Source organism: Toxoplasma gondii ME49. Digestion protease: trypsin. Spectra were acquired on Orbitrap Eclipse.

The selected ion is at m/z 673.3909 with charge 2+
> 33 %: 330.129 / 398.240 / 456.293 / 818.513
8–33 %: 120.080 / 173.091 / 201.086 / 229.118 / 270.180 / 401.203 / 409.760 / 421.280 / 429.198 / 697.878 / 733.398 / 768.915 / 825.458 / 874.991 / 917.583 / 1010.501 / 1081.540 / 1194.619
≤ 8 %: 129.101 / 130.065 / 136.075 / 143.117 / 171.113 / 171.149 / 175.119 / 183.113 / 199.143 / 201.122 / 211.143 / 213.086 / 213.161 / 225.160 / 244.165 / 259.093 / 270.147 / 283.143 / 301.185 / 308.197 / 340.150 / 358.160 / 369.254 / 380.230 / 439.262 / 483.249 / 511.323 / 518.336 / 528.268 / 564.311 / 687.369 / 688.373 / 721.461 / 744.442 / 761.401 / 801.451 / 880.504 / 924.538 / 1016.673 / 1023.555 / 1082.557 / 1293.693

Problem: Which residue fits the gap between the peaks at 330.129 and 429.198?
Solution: The observed gap, 99.069, agrees with the residue mass of valine (V), 99.068.

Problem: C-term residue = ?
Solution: Residue: lysine (K).

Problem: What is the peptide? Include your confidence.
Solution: AEEVVPPLLPPGK, 0.99

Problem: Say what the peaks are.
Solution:
- 129.10: y1-18
- 171.15: internal-VV-28
- 173.09: a2
- 199.14: internal-VV
- 201.09: b2
- 201.12: internal-EV-28
- 211.14: internal-PL
- 229.12: internal-EV
- 259.09: internal-EE
- 301.19: y3
- 308.20: internal-PPL
- 330.13: b3
- 340.15: internal-EEV-18
- 358.16: internal-EEV
- 380.23: y4-18
- 398.24: y4
- 401.20: a4
- 409.76: y8^2+
- 421.28: internal-PPLL
- 429.20: b4
- 511.32: y5
- 518.34: internal-PPLLP
- 528.27: b5
- 721.46: y7
- 818.51: y8
- 917.58: y9

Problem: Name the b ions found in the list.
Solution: b2, b3, b4 and b5.

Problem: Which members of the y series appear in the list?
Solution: y3, y4, y5, y7, y8 and y9.